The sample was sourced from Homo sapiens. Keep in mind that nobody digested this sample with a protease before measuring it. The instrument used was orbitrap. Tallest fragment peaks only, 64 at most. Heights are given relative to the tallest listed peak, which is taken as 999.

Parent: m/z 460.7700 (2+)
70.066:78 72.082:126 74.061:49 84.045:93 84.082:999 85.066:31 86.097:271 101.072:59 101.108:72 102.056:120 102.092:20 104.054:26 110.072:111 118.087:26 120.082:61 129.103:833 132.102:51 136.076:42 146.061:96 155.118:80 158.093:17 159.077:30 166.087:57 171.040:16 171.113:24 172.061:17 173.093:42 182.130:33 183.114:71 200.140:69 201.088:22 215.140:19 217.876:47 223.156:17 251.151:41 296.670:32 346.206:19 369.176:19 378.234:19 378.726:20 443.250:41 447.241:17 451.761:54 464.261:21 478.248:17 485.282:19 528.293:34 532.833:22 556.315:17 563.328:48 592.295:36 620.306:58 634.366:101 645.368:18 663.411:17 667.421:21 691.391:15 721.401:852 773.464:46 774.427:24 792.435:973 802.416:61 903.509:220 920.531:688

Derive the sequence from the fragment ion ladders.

Neutral precursor mass: 919.525 Da, from m/z 460.7700 at charge 2+.

y series, C-terminal end first, starting from the mass of water plus a proton (19.018):
y1 166.087: +147.069 = F
y? 464.261: +298.174 = a stretch of undetermined residues
y? 563.328: +99.067 = V
y? 634.366: +71.038 = A
y? 721.401: +87.035 = S
y? 792.435: +71.034 = A
Last y ion to whole peptide (MH+): 128.10 = K

Partial sequence: KASAV<298.174>F.

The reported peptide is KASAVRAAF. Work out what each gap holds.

298.174: RAA, 298.175 by calculation
The whole peptide comes to 919.524 Da, against 919.525 measured.

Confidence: 0.99
Peak identities: immonium V 72.082 | immonium K-NH3 84.082 | a1 101.108 | immonium F 120.082 | y1 166.087 | b2-H2O 182.130 | b2-NH3 183.114 | b2 200.140 | b8^2 378.234 | y4-NH3 447.241 | prec-H2O^2 451.761 | y4 464.261 | y5 563.328 | y6 634.366 | y7 721.401 | y8-H2O 774.427 | y8 792.435 | prec 920.531